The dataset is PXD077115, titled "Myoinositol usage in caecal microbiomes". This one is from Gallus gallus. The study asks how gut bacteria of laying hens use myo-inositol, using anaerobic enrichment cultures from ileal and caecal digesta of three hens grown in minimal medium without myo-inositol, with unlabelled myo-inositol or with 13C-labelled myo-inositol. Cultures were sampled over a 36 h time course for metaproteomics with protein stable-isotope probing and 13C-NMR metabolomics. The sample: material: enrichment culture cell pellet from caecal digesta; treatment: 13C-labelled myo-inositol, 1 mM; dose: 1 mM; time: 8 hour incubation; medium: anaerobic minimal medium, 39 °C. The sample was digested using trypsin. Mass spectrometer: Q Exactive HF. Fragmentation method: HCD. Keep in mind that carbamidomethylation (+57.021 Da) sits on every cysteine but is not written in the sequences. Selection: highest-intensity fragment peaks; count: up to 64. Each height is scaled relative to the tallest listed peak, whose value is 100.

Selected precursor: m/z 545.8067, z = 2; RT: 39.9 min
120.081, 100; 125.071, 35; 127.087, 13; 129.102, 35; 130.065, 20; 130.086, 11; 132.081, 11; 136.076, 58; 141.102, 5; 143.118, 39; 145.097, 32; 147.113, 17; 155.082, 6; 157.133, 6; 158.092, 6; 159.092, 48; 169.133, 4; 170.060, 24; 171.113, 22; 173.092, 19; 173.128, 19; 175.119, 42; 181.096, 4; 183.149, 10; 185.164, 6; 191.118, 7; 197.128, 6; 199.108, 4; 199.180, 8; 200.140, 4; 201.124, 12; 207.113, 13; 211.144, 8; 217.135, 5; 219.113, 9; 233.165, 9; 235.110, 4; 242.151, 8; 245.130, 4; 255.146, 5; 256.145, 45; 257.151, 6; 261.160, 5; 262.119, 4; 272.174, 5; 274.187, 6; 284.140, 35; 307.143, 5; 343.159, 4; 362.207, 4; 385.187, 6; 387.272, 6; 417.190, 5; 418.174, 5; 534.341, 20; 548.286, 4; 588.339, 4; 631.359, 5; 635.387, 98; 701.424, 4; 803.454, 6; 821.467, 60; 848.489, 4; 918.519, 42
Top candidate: ATPWTFLVR (99%)
Mods: none | Elemental formula: C53H79N13O12 | Calculated monoisotopic mass: 1089.5971 Da | Mass error: +1.6 ppm | Residues the ladder does not order: A1-T2
Assigned peaks:
120.081, 100 imm. F; 125.071, 35 none; 127.087, 13 none; 129.102, 35 none; 130.065, 20 none; 130.086, 11 none; 132.081, 11 none; 136.076, 58 none; 141.102, 5 none; 143.118, 39 none; 145.097, 32 a2; 147.113, 17 none; 155.082, 6 b2-H2O; 157.133, 6 none; 158.092, 6 y1-NH3; 159.092, 48 imm. W; 169.133, 4 none; 170.060, 24 none; 171.113, 22 internal-TP-CO; 173.092, 19 b2; 173.128, 19 none; 175.119, 42 y1; 181.096, 4 internal-TP-H2O; 183.149, 10 none; 185.164, 6 none; 191.118, 7 none; 197.128, 6 none; 199.108, 4 internal-TP; 199.180, 8 none; 200.140, 4 none; 201.124, 12 none; 207.113, 13 none; 211.144, 8 none; 217.135, 5 none; 219.113, 9 none; 233.165, 9 internal-FL-CO; 235.110, 4 none; 242.151, 8 a3; 245.130, 4 none; 255.146, 5 none; 256.145, 45 internal-PW-CO; 257.151, 6 none; 261.160, 5 internal-FL; 262.119, 4 none; 272.174, 5 none; 274.187, 6 y2; 284.140, 35 internal-PW; 307.143, 5 none; 343.159, 4 none; 362.207, 4 internal-TFL; 385.187, 6 internal-TPW; 387.272, 6 y3; 417.190, 5 none; 418.174, 5 none; 534.341, 20 y4; 548.286, 4 internal-WTFL; 588.339, 4 none; 631.359, 5 none; 635.387, 98 y5; 701.424, 4 none; 803.454, 6 y6-H2O; 821.467, 60 y6; 848.489, 4 none; 918.519, 42 y7